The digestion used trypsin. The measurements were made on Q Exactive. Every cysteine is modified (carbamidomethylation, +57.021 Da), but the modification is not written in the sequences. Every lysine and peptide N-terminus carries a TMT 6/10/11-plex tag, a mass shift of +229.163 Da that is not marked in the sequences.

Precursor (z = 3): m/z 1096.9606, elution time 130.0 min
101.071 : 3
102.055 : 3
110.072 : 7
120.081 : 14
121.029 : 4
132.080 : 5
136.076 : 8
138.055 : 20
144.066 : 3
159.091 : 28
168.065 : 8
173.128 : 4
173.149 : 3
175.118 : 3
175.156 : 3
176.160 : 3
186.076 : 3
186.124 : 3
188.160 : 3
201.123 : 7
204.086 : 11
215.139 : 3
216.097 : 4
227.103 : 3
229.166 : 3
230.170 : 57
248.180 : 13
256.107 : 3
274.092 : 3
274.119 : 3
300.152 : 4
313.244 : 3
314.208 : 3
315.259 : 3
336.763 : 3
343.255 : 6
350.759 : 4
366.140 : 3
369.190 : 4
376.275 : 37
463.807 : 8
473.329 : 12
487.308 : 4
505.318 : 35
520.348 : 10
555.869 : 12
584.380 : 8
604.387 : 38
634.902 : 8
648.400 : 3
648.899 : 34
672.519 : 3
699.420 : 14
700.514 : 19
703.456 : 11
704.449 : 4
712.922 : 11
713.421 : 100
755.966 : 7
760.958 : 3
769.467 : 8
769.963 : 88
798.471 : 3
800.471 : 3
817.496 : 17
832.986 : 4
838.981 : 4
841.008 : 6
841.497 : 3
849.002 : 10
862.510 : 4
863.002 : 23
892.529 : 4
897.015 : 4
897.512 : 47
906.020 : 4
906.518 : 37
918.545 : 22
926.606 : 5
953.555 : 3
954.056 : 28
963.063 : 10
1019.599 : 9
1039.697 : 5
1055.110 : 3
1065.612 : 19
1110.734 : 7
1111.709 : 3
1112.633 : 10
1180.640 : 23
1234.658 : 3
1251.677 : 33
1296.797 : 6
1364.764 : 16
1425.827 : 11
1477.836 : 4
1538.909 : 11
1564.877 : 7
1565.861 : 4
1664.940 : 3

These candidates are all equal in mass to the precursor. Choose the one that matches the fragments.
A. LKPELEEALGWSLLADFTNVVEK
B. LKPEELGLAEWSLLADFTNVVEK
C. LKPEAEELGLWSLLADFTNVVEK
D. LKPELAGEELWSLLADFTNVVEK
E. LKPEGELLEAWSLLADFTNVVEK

D, sequence LKPELAGEELWSLLADFTNVVEK. Per candidate, the matched b and y ions number 27 for A, 25 for B, 27 for C, 33 for D and 25 for E.

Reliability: 0.99
Fragment matches: b9(2+) = 713.42 | b10(2+) = 769.96 | tag ion = 230.17 | b12-18(2+) = 897.51 | y3 = 604.39 | y1 = 376.28 | b12(2+) = 906.52 | y2 = 505.32 | b8(2+) = 648.90 | y9 = 1251.68 | immonium W = 159.09 | b13-18(2+) = 954.06 | b11(2+) = 863.00 | y8 = 1180.64 | y6 = 918.55 | b2 = 700.51 | y7 = 1065.61 | y5 = 817.50 | y10 = 1364.76 | immonium F = 120.08 | b6(2+) = 555.87 | y4 = 703.46 | b9 = 1425.83 | b10 = 1538.91 | b5(2+) = 520.35 | b16(2+) = 1112.63 | b13(2+) = 963.06 | b14(2+) = 1019.60 | b4(2+) = 463.81 | b7(2+) = 584.38 | int. SL = 201.12 | y12 = 1564.88 | b6 = 1110.73 | b8 = 1296.80 | b1 = 343.26 | b4 = 926.61 | b5 = 1039.70 | int. SL-28 = 173.13 | y11 = 1477.84 | y2-18 = 487.31 | b2(2+) = 350.76 | int. LAD = 300.15 | int. TN = 216.10 | a2 = 672.52 | b10-18(2+) = 760.96 | int. SLL = 314.21 | immonium E = 102.06 | int. PE = 227.10 | int. WS-18 = 256.11 | y9-17 = 1234.66 | a1 = 315.26 | int. WS = 274.12 | y5-17 = 800.47